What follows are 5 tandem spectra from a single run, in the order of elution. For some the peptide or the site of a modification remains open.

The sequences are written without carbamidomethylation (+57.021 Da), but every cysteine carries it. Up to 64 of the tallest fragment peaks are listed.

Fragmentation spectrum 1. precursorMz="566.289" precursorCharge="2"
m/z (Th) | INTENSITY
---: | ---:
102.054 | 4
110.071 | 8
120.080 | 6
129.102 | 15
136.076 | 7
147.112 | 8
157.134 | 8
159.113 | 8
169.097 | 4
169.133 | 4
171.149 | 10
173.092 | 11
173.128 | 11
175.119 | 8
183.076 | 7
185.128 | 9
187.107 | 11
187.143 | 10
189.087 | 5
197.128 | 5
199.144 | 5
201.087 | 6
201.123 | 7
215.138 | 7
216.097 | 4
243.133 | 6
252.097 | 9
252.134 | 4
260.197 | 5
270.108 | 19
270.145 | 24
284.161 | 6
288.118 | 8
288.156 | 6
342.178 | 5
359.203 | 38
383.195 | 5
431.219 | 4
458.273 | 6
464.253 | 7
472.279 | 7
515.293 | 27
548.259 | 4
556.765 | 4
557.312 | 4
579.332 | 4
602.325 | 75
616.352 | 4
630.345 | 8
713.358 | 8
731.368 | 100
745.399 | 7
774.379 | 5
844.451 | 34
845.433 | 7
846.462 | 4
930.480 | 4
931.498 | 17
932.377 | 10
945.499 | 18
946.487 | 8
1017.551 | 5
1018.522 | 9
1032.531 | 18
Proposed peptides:
#1 [+42.0106]-ASSLESGVPSR 0.90
Peak identities:
| m/z | ion |
|---|---|
| 102.054 | imm E |
| 169.133 | internal VP-28 |
| 173.092 | a2 |
| 173.128 | internal SL-28 |
| 175.119 | y1 |
| 183.076 | b2-18 |
| 197.128 | internal VP |
| 201.087 | b2 |
| 201.123 | internal SL |
| 215.138 | internal LE-28 |
| 243.133 | internal LE |
| 270.108 | b3-18 |
| 270.145 | internal SSL-18 |
| 284.161 | internal VPS |
| 288.118 | b3 |
| 288.156 | internal SSL |
| 342.178 | y3-17 |
| 359.203 | y3 |
| 383.195 | b4-18 |
| 458.273 | y4 |
| 515.293 | y5 |
| 602.325 | y6 |
| 713.358 | y7-18 |
| 731.368 | y7 |
| 844.451 | y8 |
| 1018.522 | y10 |

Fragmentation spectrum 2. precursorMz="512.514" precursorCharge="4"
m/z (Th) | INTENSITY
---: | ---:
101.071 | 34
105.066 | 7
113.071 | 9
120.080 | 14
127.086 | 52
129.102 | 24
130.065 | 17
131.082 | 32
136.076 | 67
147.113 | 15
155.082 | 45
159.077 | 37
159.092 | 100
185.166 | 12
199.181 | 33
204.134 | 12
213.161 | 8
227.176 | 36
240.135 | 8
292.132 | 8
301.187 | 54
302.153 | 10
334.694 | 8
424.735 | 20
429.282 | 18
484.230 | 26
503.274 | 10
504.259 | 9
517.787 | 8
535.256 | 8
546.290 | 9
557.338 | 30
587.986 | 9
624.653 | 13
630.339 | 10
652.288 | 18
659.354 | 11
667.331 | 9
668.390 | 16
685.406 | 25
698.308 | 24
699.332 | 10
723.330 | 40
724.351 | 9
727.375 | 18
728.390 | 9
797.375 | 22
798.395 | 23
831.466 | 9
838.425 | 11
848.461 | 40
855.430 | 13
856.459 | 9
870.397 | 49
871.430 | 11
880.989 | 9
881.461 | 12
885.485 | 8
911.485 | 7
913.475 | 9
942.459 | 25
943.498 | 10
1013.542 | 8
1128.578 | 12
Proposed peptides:
#1 ASQGIRN[+0.9840]DLGWYQQKPGK 0.60
#2 ASQ[+0.9840]GIRNDLGWYQQKPGK 0.35
Same sequence; the site is what is uncertain.
Peak identities, taking the likeliest candidate:
| m/z | ion |
|---|---|
| 101.071 | imm Q |
| 129.102 | y1-18 |
| 131.082 | a2 |
| 136.076 | imm Y |
| 147.113 | y1 |
| 159.077 | b2 |
| 159.092 | imm W |
| 204.134 | y2 |
| 301.187 | y3 |
| 334.694 | y6-17^2 |
| 424.735 | y7^2 |
| 429.282 | y4 |
| 546.290 | y9^2 |
| 557.338 | y5 |
| 685.406 | y6 |
| 848.461 | y7 |
| 942.459 | b17-17^2 |

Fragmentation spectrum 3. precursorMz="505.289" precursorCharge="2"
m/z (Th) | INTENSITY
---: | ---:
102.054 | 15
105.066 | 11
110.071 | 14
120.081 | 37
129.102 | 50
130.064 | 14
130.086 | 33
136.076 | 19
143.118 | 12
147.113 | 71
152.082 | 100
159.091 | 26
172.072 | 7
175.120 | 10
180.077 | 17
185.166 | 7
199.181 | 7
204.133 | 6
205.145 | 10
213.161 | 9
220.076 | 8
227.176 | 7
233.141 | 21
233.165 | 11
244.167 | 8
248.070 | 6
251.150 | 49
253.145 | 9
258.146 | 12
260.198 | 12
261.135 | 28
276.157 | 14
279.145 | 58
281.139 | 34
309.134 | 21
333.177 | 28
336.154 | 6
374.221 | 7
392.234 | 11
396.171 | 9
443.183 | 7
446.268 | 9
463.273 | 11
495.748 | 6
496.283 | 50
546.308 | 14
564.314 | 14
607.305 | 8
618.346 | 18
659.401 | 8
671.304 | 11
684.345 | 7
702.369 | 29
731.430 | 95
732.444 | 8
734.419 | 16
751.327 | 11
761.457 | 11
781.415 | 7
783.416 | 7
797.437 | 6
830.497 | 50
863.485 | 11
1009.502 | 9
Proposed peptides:
#1 [+42.0106]-HVLATLGEK 0.99
Peak identities:
| m/z | ion |
|---|---|
| 102.054 | imm E |
| 110.071 | imm H |
| 129.102 | y1-18 |
| 130.086 | y1-17 |
| 147.113 | y1 |
| 152.082 | a1 |
| 180.077 | b1 |
| 185.166 | internal VL-28 |
| 213.161 | internal VL |
| 251.150 | a2 |
| 258.146 | y2-18 |
| 261.135 | b2-18 |
| 276.157 | y2 |
| 279.145 | b2 |
| 333.177 | y3 |
| 374.221 | b3-18 |
| 496.283 | precursor-18^2 |
| 546.308 | b5-18 |
| 564.314 | b5 |
| 618.346 | y6 |
| 731.430 | y7 |
| 734.419 | b7 |
| 830.497 | y8 |

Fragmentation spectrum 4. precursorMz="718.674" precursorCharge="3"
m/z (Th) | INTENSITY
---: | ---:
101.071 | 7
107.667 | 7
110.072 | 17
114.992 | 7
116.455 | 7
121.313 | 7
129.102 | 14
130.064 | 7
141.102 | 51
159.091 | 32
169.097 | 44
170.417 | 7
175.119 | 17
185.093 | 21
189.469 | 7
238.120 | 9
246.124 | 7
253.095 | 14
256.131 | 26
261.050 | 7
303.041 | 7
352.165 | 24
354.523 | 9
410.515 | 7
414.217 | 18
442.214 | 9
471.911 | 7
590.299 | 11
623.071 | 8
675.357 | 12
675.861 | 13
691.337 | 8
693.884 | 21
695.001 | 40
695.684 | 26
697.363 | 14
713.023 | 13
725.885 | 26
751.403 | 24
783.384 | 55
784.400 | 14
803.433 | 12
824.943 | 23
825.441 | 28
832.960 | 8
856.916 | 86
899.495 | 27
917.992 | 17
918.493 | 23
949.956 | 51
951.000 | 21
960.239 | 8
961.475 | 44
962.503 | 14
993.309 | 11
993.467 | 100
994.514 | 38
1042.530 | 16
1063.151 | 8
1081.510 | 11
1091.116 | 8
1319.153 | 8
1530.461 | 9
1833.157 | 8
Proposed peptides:
#1 APSWFDTGLSEM[+15.9949]RLEKDR 0.90
Peak identities:
| m/z | ion |
|---|---|
| 141.102 | a2 |
| 159.091 | imm W |
| 169.097 | b2 |
| 175.119 | y1 |
| 185.093 | internal PS |
| 238.120 | b3-18 |
| 256.131 | b3 |
| 414.217 | a4 |
| 442.214 | b4 |
| 590.299 | y9^2 |
| 675.357 | y11^2 |
| 675.861 | y11^2 M+1 |
| 695.001 | y17^3 |
| 783.384 | y13^2 |
| 856.916 | y14^2 |
| 949.956 | y15^2 |
| 961.475 | y16-64^2 |
| 993.467 | y16^2 |

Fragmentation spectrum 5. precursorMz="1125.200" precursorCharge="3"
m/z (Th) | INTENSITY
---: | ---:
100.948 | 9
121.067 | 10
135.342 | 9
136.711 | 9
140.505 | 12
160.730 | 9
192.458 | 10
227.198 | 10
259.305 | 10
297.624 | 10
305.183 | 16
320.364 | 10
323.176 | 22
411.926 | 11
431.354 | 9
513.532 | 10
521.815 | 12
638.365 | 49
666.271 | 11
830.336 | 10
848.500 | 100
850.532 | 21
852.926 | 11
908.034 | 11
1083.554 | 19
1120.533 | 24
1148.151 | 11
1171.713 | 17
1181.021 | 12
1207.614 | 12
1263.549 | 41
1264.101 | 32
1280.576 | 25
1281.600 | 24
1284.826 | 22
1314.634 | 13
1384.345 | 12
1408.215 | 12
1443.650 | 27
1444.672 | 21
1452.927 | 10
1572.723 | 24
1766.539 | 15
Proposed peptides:
#1 KPQNGIPLPPQIFNEEQYCGDFDSFFSAK 0.60
#2 other 0.40
Peak identities:
| m/z | ion |
|---|---|
| 305.183 | y3 |
| 521.815 | b10^2 |
| 638.365 | b6 |
| 848.500 | b8 |
| 1263.549 | y21^2 |
| 1444.672 | y25-18^2 |

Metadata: Species of origin: Homo sapiens. The peptides result from digestion with trypsin. The method of fragmentation was HCD.